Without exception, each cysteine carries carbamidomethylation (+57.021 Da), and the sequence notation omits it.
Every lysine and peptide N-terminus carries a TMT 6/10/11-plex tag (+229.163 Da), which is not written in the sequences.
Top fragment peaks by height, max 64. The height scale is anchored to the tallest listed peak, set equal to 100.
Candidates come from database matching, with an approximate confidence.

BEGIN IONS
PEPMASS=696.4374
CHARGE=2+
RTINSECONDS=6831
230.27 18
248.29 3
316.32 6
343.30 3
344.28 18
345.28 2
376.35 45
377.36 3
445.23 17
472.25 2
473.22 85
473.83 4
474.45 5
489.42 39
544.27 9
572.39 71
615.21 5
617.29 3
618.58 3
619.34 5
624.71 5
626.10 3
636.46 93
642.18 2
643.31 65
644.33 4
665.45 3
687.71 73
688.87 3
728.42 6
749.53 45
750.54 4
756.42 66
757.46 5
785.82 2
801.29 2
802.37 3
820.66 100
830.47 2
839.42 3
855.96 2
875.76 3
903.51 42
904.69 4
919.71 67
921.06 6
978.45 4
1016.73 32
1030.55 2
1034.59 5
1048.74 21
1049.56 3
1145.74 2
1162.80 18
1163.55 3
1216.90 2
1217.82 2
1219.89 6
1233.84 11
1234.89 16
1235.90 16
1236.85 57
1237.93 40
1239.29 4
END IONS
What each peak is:
ion	m/z
y(1)	376.35
y(2)	489.42
y(3)	636.46
y(4)	749.53
y(5)	820.66
y(6)	919.71
y(7)	1048.74
b(1)	344.28
b(2)	473.22
b(3)	572.39
b(4)	643.31
b(5)	756.42
b(6)	903.51
b(7)	1016.73
a(1)	316.32
a(2)	445.23
a(3)	544.27
p-H2O 2+	687.71
y(1) isotope	377.36
b(4) isotope	644.33
y(4) isotope	750.54
b(5) isotope	757.46
b(6) isotope	904.69
y(7) isotope	1049.56
Ranked matches:
1. NEVAIFLK, 0.99
Mods: only the fixed ones
Formula: C60[13C]8H112N12[15N]2O16
Calculated mass: 1390.8590 Da
Error: +0.9 ppm
Taxon: Paratrimastix pyriformis
Precursor neutral mass: 1390.860 Da

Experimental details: The origin of the sample is Paratrimastix pyriformis. Recorded for this sample: material: cells; tmt channels: differential centrifugation subcellular fractions (LOPIT). Proteins were proteolysed with trypsin. Spectra were acquired by CID fragmentation; the instrument was Orbitrap Fusion. Fragment masses are of low resolution, good to about 0.5 m/z.